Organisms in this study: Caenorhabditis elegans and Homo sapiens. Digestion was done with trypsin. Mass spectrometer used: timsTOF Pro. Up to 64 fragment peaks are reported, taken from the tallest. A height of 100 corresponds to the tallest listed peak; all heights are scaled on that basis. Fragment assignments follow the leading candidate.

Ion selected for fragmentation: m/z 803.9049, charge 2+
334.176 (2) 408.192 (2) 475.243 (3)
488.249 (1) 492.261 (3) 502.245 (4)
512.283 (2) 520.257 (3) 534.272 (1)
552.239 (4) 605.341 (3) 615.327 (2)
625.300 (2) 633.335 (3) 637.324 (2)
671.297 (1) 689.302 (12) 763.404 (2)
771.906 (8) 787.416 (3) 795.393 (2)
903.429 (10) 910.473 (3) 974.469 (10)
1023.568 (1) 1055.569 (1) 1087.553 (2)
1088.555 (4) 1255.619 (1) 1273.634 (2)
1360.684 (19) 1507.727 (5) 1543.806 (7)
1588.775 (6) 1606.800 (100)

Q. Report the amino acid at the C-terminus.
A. K, lysine.

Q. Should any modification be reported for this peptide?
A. Yes, list oxidation on M13.

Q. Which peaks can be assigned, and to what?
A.
y3	408.192
y5	552.239
y6	689.302
y8	903.429
y9	974.469
y10	1087.553
y11	1273.634
y11^2	637.324
y12	1360.684
y13	1507.727
b3	334.176
b4	520.257
b5	633.335
b9	1055.569
y5-64	488.249
y6-64	625.300
y6-18	671.297
y9-64	910.473
y11-18	1255.619
b4-18	502.245
b5-18	615.327
b7-18	787.416
a4	492.261
a5	605.341
p-64^2	771.906
p-17^2	795.393
p	1606.800
internal FSWL	534.272

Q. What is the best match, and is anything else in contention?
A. VFSWLATLHGSNM(ox)K (0.99)

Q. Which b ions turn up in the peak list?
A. b3, b4, b5 and b9.

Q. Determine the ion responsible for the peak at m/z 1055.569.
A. At m/z 1055.569: b9, corresponding to the first 9 residues (VFSWLATLH), charge 1+.

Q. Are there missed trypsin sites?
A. Zero.

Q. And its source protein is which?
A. Cytochrome c oxidase subunit 1 (MT-CO1, P00395, Homo sapiens), residues 320 to 333.